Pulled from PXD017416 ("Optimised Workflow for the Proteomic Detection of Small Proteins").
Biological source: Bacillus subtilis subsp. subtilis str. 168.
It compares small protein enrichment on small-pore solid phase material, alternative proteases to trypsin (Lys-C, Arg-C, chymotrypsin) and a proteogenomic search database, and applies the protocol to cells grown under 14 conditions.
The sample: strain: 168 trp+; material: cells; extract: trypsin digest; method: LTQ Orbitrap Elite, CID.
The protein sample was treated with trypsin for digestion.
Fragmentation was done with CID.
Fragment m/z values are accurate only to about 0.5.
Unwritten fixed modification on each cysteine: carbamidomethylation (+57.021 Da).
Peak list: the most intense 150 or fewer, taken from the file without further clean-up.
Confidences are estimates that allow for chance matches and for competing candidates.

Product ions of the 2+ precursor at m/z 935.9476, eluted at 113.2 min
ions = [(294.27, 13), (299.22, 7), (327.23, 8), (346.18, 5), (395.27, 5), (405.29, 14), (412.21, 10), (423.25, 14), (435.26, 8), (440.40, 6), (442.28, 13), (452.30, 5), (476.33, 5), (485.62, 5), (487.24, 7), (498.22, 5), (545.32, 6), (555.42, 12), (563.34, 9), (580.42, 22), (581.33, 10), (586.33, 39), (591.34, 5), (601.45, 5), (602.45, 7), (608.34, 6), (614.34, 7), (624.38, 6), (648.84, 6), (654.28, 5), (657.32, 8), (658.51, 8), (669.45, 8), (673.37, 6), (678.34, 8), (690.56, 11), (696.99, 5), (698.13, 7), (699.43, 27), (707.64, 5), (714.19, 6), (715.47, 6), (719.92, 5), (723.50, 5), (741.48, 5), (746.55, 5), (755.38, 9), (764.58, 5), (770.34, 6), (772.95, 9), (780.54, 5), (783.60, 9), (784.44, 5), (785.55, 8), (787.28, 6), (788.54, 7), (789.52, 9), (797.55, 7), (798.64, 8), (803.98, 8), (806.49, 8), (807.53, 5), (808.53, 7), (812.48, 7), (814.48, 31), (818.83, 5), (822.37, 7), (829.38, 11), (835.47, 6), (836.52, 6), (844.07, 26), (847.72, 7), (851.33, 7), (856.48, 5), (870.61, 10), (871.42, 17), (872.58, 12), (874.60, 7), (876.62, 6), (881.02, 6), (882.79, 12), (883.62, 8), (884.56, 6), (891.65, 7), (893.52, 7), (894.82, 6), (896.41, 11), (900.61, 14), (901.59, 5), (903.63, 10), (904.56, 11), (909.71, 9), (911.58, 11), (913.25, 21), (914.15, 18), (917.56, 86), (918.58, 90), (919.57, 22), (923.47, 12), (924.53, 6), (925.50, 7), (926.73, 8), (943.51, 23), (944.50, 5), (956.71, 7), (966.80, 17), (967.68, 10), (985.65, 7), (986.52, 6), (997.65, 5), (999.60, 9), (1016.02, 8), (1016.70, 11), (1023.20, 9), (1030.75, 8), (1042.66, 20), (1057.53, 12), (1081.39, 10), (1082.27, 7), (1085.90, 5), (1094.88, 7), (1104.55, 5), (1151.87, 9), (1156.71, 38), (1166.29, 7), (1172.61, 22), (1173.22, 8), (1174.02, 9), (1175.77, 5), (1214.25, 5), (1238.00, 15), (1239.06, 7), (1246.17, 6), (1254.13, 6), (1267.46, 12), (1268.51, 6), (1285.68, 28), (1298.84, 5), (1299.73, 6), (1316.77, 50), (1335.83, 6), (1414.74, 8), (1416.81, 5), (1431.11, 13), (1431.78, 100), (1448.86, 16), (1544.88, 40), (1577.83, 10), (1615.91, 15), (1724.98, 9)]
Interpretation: IAAALDCNVEDLYEFK
Confidence: 0.99
Modifications: only the fixed ones
Explained intensity: 38%
Cleavages seen: 14 of 15
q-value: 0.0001
Species: Bacillus subtilis
Measured neutral mass: 1869.881 Da
Residues the ladder does not order: I1-A2
Fragment ions: y2 = 294.27, a4 = 299.22, b4 = 327.23, y3-H2O = 405.29, y3 = 423.25, b5 = 440.40, b6 = 555.42, y4 = 586.33, y5 = 699.43, b7 = 715.47, y12++ = 772.95, y6-NH3 = 797.55, b8-NH3 = 812.48, y6 = 814.48, b8 = 829.38, y14++ = 844.07, b9-NH3 = 911.58, y7-H2O = 925.50, y7 = 943.51, y7 isotope = 944.50, y8 = 1042.66, b10 = 1057.53, y9 = 1156.71, b11 = 1172.61, b12 = 1285.68, y10-NH3 = 1299.73, y10 = 1316.77, y11-NH3 = 1414.74, y11 = 1431.78, b13 = 1448.86, y12 = 1544.88, b14 = 1577.83, y13 = 1615.91, b15 = 1724.98